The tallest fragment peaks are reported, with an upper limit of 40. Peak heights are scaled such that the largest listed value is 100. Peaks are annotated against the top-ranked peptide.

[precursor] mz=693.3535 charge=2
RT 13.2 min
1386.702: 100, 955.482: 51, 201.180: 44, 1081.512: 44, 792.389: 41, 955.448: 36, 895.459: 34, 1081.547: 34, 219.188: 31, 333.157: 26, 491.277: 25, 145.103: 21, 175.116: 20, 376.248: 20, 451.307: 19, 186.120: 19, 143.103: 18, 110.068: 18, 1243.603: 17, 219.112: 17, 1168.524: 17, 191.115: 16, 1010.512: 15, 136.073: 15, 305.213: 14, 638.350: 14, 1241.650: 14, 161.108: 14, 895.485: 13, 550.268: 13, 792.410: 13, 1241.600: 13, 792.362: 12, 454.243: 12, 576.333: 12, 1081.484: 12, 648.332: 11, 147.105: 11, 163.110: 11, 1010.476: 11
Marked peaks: y1 = 175.12, tag ion = 305.21, b1 = 376.25, y5-NH3 = 454.24, b2 = 491.28, b3 = 638.35, y8 = 895.46, y9 = 1010.48
Suggested sequence: [iTRAQ8plex]-ADFYNPAAGR - 0.90
PTMs: an iTRAQ 8-plex tag on the N-terminus; Elemental formula: C55[13C]7H92N17[15N]O18; Theoretical neutral mass: 1384.7042 Da; Share of listed intensity explained: 17%; Bond coverage: 4 of 9; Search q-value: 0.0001; Observed mass: 1384.692 Da; Stretches of unproven order: Y4-G9

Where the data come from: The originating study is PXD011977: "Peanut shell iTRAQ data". The sample was taken from Arachis hypogaea. Conditions of this sample: run type: fraction series; material: shell; extract: high-pH reversed-phase peptide fraction; itraq channels: mixed treatment conditions. The peptides come from proteins digested with trypsin. The peptides were measured on TripleTOF 5600.